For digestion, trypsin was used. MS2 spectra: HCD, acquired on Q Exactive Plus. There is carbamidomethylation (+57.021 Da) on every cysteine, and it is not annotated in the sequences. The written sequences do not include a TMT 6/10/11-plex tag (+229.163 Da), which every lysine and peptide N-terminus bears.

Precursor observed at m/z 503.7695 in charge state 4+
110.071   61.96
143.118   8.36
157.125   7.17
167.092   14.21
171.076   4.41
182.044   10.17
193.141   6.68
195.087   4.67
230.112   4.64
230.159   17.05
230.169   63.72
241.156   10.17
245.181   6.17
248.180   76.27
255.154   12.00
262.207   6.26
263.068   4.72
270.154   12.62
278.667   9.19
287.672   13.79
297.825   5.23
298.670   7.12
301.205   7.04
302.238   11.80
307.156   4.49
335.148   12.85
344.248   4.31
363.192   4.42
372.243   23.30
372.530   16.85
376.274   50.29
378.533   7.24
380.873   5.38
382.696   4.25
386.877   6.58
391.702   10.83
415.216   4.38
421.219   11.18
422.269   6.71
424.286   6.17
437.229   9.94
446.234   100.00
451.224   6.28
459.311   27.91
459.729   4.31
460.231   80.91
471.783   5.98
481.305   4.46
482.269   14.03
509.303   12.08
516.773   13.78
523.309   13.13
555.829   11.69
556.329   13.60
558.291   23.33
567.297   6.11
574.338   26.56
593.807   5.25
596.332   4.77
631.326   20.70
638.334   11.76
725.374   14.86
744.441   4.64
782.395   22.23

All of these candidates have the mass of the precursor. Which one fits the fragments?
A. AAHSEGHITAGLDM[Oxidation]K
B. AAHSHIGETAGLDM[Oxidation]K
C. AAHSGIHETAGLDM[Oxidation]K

The answer is A.

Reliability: confident, 99%
Labelled peaks:
m/z 376.27: y1
m/z 523.31: y2
m/z 638.33: y3
m/z 301.21: b1
m/z 372.24: b2
m/z 509.30: b3
m/z 255.15: b3++
m/z 596.33: b4
m/z 298.67: b4++
m/z 725.37: b5
m/z 363.19: b5++
m/z 782.40: b6
m/z 391.70: b6++
m/z 460.23: b7++
m/z 307.16: b7+++
m/z 516.77: b8++
m/z 567.30: b9++
m/z 378.53: b9+++
m/z 631.33: b11++
m/z 421.22: b11+++
m/z 459.31: y2-CH4SO
m/z 574.34: y3-CH4SO
m/z 744.44: y5-CH4SO
m/z 382.70: b6-H2O++
m/z 451.22: b7-H2O++
m/z 558.29: b9-H2O++
m/z 593.81: b10-H2O++
m/z 344.25: a2
m/z 481.31: a3
m/z 167.09: internal GH-CO
m/z 195.09: internal GH
m/z 230.11: internal TAG
m/z 263.07: internal DM[Oxidation]
m/z 110.07: imm. H
m/z 230.17: intact tag